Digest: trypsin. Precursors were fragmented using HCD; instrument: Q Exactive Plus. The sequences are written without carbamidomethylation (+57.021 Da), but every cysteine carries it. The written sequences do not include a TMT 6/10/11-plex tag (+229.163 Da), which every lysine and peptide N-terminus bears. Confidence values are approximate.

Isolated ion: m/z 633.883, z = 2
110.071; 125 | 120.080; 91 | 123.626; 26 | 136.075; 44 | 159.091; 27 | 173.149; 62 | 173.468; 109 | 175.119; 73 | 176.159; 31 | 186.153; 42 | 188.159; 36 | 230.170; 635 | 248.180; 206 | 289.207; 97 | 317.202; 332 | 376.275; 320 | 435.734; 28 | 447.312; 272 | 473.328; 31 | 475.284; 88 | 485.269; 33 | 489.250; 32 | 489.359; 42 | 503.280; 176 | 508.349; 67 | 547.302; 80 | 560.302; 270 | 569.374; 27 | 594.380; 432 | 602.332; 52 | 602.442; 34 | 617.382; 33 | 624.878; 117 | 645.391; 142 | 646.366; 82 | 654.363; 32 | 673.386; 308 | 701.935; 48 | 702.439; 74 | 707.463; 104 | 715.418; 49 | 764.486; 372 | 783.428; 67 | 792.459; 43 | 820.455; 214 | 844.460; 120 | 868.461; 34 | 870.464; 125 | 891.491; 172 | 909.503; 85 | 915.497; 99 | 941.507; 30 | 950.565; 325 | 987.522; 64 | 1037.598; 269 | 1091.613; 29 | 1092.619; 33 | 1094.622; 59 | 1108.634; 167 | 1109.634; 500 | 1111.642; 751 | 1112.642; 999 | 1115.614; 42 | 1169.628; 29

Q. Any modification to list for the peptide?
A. No modification to report.

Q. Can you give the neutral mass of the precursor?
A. Take the m/z, subtract 1.00728, multiply what remains by 2, and you get 1265.751 Da.

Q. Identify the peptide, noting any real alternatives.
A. SWGIFAK - confident

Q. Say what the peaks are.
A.
230.17 cleaved tag
594.38 y3
764.49 y5
317.20 b1
950.57 y6
376.28 y1
673.39 b4
447.31 y2
560.30 b3
820.46 b5
503.28 b2
891.49 b6
645.39 a4
624.88 p-H2O^2+
707.46 y4
289.21 a1
120.08 imm(F)
475.28 a2
792.46 a5
485.27 b2-H2O
159.09 imm(W)

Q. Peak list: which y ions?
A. y1, y2, y3, y4, y5 and y6.

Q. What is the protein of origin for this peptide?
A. Saccharopine dehydrogenase NADP binding domain-containing protein (CTHT_0026100, G0S6A9, Chaetomium thermophilum), residues 260 to 266.

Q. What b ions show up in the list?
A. b1, b2, b3, b4, b5 and b6.